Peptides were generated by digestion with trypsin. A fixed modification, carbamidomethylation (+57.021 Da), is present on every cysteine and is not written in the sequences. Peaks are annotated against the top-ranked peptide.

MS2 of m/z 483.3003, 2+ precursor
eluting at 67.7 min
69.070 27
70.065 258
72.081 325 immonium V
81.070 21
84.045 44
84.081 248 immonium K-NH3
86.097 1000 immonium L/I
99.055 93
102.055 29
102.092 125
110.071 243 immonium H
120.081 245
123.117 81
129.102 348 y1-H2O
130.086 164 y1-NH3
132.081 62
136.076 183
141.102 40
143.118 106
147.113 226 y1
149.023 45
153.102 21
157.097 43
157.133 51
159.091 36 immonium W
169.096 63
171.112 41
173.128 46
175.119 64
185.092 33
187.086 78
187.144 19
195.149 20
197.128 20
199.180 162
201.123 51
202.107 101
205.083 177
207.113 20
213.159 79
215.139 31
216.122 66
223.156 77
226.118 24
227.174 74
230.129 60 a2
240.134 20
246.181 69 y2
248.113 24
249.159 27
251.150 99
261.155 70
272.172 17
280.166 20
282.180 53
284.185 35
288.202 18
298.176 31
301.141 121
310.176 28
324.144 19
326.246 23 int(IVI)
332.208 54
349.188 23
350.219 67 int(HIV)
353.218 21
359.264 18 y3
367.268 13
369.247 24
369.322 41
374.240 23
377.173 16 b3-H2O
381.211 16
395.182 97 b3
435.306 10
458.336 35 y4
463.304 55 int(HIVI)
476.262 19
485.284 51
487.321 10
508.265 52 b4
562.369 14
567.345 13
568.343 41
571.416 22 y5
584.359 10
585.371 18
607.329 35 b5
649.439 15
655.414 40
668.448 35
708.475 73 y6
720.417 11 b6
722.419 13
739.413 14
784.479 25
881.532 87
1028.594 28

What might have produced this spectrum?
AWHIVIVK
Conf.: 99%

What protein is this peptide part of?
Sm 20.8 (Sm 20.8, P91804), residues 137 to 144.

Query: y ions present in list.
y1, y2, y3, y4, y5 and y6.

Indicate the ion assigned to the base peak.
The signal at m/z 86.097 is annotated immonium L/I: the immonium ion of leucine or isoleucine.

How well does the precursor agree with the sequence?
Taking 483.3002 as the calculated m/z, the error equals +0.2 ppm.